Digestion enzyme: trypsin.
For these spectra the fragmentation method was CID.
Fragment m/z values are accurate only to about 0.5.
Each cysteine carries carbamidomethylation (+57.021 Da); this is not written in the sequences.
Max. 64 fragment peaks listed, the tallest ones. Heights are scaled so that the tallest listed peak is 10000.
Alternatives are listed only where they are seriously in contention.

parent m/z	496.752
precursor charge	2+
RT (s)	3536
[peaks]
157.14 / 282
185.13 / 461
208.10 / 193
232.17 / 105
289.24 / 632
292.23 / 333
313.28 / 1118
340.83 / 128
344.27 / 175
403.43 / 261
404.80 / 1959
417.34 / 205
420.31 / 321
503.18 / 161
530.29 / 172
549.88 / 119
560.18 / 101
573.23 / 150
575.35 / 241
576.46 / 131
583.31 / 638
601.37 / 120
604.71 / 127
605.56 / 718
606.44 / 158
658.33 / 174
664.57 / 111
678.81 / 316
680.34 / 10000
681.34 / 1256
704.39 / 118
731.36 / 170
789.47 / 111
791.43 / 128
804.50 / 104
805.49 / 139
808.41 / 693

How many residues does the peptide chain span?
Peptide length = 9 residues.

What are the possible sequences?
  ALQPYMGGR (0.99)

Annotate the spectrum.
289.24 -> y3, 420.31 -> y4, 583.31 -> y5, 292.23 -> y5 2+, 680.34 -> y6, 808.41 -> y7, 404.80 -> y7 2+, 185.13 -> b2, 313.28 -> b3, 704.39 -> b6, 681.34 -> y6 isotope

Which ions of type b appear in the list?
b2, b3 and b6.

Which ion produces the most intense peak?
The signal at m/z 680.34 corresponds to y6, namely the last 6 residues (PYMGGR), charge 1+.